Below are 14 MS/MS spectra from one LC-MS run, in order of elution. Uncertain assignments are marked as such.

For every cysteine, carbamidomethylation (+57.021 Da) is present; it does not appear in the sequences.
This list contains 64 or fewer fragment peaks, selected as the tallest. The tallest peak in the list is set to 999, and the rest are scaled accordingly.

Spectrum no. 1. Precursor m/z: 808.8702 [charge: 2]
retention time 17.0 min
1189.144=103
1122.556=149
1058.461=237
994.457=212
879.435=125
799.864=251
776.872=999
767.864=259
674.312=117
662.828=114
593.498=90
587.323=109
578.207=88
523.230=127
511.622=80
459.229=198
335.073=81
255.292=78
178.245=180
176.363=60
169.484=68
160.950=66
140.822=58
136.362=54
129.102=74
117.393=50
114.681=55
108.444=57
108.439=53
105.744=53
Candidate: GNGTTKDEYKGSM[Oxidation]GR (60%); or other (40%)
Explained peaks: 459.229 -> y5-CH4SO | 523.230 -> y5 | 587.323 -> y6-CH4SO | 674.312 -> b7 | 776.872 -> p-CH4SO^2+ | 799.864 -> p-H2O^2+ | 879.435 -> y8-CH4SO | 994.457 -> y9-CH4SO | 1058.461 -> y9 | 1122.556 -> y10-CH4SO

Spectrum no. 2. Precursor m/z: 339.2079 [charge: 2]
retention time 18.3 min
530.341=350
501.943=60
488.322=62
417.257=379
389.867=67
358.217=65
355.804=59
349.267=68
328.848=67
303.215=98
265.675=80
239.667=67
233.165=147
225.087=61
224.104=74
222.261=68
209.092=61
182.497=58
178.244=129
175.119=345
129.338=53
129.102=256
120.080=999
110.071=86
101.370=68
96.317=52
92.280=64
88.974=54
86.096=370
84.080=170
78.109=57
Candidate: no peptide assigned

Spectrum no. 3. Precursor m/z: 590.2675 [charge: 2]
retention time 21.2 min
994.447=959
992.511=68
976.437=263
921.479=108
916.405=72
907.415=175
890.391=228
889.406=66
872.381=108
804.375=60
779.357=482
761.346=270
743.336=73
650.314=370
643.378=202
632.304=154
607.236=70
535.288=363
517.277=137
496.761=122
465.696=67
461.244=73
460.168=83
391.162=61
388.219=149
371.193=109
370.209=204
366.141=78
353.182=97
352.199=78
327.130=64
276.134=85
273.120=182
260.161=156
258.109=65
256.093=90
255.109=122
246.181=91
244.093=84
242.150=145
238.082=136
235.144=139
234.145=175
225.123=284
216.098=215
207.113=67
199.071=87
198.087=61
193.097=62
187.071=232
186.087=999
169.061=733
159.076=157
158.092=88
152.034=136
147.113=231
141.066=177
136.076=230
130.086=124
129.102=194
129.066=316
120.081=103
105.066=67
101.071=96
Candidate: unassigned

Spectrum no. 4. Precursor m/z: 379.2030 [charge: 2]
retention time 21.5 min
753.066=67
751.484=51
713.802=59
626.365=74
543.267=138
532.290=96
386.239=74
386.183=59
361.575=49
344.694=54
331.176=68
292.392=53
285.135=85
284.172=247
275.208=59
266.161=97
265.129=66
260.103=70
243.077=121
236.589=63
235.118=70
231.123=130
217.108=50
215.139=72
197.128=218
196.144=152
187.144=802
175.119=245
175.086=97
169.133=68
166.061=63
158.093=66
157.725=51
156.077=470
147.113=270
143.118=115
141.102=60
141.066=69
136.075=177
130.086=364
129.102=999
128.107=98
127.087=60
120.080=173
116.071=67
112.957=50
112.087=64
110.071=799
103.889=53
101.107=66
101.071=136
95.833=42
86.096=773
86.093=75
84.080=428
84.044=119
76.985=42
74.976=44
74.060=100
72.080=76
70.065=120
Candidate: none found

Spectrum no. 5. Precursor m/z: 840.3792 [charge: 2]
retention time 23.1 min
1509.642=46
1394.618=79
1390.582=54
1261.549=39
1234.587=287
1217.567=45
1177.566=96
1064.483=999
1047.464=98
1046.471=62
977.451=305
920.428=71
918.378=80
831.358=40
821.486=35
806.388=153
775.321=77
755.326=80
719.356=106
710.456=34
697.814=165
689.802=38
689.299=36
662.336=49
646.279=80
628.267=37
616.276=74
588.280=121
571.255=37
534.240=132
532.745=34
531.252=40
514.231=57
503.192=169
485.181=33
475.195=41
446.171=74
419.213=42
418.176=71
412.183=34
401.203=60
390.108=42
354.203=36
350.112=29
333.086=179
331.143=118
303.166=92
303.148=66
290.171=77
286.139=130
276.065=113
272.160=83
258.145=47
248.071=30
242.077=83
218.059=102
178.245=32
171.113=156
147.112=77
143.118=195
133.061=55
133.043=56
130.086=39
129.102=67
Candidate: no confident match

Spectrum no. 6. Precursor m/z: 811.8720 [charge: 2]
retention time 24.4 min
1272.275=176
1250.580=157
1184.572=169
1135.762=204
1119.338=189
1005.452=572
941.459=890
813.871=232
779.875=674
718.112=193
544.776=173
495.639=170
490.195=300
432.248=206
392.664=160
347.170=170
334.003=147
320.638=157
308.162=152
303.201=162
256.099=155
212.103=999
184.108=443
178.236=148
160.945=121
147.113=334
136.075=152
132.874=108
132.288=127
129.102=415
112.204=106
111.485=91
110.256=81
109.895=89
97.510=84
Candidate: none found

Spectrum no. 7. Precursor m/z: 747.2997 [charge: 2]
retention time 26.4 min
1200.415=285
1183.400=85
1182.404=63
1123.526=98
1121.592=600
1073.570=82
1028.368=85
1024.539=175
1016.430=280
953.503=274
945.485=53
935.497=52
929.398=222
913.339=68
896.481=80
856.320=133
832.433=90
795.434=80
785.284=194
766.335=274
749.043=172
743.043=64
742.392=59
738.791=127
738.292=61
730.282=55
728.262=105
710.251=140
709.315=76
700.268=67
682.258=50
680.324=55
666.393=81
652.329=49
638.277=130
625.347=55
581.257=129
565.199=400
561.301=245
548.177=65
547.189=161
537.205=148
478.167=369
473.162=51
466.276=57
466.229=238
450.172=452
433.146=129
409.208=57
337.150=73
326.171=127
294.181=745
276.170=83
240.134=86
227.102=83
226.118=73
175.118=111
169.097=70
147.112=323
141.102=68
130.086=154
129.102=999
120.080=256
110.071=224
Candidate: none found

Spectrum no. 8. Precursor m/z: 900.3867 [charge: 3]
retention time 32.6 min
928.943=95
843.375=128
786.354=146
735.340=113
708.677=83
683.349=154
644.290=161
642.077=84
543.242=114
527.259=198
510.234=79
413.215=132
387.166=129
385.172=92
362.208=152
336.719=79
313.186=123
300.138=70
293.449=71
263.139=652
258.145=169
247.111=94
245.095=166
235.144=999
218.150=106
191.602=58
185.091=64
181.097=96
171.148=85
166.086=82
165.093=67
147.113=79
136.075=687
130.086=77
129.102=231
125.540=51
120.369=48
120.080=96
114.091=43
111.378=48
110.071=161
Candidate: unidentified

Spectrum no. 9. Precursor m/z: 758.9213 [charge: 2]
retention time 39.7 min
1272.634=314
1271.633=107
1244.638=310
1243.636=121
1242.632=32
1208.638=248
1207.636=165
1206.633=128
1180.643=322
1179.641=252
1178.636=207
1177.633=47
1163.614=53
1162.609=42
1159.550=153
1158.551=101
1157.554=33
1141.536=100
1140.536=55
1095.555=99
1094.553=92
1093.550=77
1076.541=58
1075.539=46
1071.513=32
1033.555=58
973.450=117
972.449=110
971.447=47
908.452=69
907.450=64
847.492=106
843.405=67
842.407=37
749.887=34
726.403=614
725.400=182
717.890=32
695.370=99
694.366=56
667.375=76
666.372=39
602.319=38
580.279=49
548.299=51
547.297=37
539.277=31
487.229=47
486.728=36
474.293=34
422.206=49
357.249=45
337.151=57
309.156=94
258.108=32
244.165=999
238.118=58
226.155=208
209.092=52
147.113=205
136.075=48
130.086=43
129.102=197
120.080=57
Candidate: not identified

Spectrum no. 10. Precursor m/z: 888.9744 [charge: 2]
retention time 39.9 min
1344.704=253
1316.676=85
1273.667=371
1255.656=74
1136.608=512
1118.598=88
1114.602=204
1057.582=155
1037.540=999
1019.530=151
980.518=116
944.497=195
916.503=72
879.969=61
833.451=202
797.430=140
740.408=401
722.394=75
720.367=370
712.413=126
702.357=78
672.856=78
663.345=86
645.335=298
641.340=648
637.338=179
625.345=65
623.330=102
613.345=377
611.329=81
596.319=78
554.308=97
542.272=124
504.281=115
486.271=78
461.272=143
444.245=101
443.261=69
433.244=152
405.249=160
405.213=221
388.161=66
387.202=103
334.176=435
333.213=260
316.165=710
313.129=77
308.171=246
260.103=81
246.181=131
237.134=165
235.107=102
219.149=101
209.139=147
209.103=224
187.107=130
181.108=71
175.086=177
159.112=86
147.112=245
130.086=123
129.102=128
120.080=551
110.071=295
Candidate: unidentified

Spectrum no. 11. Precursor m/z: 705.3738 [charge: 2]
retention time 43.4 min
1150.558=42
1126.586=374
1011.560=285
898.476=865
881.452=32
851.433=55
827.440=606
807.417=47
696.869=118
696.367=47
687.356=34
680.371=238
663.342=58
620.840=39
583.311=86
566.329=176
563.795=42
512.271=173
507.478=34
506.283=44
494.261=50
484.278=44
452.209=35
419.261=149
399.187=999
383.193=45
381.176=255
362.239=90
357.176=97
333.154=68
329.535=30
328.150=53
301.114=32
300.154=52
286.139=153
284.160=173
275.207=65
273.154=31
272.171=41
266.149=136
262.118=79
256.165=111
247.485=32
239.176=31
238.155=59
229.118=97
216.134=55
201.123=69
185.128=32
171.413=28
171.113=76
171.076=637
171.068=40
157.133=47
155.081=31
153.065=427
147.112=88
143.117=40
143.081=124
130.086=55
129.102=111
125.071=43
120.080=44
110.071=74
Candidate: unidentified

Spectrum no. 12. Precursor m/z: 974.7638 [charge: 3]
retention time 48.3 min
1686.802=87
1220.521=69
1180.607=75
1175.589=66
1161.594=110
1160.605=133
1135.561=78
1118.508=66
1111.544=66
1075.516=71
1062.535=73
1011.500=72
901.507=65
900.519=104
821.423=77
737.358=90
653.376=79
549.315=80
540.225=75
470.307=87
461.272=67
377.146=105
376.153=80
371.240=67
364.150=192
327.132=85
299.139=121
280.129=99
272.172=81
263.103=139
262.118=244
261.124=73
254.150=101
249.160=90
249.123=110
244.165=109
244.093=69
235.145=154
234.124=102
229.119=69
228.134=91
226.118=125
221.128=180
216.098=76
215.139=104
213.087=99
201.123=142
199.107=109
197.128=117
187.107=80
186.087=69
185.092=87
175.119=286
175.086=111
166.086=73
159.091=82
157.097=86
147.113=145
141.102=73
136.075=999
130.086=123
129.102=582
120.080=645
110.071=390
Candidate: no peptide assigned

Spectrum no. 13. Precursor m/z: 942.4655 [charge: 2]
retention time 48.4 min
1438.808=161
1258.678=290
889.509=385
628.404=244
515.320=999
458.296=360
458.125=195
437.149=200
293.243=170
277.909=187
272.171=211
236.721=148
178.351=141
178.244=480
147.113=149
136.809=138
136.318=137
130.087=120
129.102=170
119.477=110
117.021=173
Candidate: none found

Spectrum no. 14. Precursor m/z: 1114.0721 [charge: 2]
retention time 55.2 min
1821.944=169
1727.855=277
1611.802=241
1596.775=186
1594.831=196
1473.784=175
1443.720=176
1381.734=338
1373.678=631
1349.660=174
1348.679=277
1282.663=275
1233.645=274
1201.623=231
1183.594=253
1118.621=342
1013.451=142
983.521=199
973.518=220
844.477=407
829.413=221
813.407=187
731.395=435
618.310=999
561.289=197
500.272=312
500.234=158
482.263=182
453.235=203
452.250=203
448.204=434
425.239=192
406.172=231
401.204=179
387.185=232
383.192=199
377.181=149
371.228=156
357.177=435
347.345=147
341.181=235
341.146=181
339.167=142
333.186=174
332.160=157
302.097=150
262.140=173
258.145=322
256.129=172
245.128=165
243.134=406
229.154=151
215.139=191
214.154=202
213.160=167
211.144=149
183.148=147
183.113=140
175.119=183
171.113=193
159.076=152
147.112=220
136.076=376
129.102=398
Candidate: not identified

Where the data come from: Species of origin: Prevotella intermedia ATCC 25611 = DSM 20706. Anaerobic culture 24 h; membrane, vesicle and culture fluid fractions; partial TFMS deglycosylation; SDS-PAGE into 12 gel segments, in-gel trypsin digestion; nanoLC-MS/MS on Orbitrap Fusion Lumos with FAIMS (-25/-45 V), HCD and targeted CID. Conditions of this sample: strain: ATCC 25611; medium: brain-heart infusion and tryptic soy broth with hemin, vitamin K and cysteine; time: 24 h growth. The sample was digested using trypsin. Source instrument: Orbitrap Fusion Lumos.